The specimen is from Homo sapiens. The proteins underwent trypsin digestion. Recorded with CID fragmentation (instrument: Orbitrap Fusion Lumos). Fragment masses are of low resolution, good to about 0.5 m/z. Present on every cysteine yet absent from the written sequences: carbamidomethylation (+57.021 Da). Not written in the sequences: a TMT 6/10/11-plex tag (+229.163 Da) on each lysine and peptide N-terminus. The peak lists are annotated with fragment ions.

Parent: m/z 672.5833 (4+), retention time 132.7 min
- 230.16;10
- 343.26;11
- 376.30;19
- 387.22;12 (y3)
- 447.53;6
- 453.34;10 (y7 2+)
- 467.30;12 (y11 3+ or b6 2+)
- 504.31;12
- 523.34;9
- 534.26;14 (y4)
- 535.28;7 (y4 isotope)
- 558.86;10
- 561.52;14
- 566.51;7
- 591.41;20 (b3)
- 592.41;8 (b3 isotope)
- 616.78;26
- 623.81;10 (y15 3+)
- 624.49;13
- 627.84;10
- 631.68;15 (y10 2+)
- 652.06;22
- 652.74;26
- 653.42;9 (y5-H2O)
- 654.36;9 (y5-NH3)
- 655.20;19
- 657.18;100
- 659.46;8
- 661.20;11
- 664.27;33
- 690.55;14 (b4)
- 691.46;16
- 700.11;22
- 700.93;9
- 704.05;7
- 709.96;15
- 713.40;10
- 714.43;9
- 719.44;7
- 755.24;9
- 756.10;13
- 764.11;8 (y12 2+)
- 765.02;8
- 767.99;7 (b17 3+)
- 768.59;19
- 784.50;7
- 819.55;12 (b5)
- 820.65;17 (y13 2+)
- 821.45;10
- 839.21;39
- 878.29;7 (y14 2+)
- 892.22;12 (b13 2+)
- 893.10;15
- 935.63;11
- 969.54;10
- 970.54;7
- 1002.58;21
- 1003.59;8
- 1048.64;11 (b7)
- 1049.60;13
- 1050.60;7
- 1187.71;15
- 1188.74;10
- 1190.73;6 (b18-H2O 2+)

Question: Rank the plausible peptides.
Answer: VVYVENDIQHLQDM[+15.9949]SHFPDR, probability 0.99